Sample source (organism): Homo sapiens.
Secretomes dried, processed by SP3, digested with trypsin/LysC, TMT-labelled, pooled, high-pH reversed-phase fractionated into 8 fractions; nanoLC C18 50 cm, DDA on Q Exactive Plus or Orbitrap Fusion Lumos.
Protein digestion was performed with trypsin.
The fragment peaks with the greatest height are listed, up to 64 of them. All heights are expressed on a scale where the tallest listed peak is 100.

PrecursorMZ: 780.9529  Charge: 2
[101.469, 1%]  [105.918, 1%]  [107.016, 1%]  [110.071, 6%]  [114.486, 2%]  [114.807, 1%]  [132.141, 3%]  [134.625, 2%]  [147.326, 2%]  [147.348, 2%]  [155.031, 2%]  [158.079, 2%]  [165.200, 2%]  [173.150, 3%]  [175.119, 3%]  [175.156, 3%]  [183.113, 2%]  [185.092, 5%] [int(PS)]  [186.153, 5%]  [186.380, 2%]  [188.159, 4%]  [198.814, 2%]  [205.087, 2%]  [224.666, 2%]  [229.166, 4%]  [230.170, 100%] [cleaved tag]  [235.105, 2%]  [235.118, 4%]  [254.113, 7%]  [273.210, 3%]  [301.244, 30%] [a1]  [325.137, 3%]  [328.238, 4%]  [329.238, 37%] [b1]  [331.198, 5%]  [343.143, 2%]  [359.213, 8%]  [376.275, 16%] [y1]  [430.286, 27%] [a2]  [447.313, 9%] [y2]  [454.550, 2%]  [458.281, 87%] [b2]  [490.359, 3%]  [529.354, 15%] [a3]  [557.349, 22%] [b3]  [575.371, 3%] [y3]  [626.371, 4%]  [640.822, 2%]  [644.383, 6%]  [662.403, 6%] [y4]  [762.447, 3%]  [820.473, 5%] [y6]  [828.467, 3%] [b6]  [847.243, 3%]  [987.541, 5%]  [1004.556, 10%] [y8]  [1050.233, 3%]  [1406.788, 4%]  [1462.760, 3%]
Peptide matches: {"(+229.16)-VEVPSSASQAK(+229.16)": "confident, 98%"}
Modifications: a TMT 6/10/11-plex tag on the N-terminus and a TMT 6/10/11-plex tag on K11
Monoisotopic mass: 1559.8925 Da
Precursor mass error: -0.8 ppm
Intensity explained: 73%
Cleavages seen: 9 of 10
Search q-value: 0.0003
Protein match: Isoform 2 of 28S rRNA (cytosine-C(5))-methyltransferase (NSUN5, Q96P11-2)
Position in protein: 425-435
Observed mass: 1559.891 Da